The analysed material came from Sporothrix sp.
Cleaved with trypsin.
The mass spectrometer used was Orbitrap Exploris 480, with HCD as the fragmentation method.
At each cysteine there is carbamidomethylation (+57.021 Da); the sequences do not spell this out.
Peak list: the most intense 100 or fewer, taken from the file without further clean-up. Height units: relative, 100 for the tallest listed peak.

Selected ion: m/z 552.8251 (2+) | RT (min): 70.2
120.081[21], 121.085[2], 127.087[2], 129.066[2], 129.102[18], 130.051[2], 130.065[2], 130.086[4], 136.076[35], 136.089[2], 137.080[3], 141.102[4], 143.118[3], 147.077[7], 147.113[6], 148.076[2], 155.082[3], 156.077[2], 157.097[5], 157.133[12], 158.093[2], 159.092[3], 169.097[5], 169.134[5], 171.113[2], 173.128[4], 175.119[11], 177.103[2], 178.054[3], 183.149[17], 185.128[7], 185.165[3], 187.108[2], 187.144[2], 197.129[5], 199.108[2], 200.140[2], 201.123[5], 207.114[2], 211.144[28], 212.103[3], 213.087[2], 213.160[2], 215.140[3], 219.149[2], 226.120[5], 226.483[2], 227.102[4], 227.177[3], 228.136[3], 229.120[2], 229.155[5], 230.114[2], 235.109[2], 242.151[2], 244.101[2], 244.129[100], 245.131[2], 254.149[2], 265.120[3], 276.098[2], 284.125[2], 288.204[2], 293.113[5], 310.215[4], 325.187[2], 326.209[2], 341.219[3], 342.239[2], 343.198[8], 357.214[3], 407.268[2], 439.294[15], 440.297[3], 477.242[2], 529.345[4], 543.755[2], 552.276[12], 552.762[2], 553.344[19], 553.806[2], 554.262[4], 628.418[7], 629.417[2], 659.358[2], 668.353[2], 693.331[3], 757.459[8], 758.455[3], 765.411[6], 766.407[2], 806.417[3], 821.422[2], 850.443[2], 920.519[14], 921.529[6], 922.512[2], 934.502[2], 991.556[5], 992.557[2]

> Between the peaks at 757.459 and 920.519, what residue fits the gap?
The distance between the peaks is 163.060, which fits the residue mass of tyrosine (Y), 163.063.

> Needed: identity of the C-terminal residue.
Arginine, written R.

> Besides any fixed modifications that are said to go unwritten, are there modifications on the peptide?
Nope.

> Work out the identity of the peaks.
175.119 [y1+], 288.204 [y2+], 529.345 [y4+], 628.418 [y5+], 757.459 [y6+], 920.519 [y7+], 991.556 [y8+], 185.128 [b2+], 158.093 [y1-NH3+], 157.133 [a2+], 341.219 [int. VQL], 136.076 [Imm-Y], 137.080 [Imm-Y 13C], 629.417 [y5+ 13C], 758.455 [y6+ 13C], 921.529 [y7+ 13C], 992.557 [y8+ 13C]

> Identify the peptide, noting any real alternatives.
LAYEVQLLR, 99%

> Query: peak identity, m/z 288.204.
The signal at m/z 288.204 is annotated y2+: the last 2 residues (LR), charge 1+.

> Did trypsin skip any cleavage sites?
No missed cleavages.

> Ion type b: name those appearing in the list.
b2.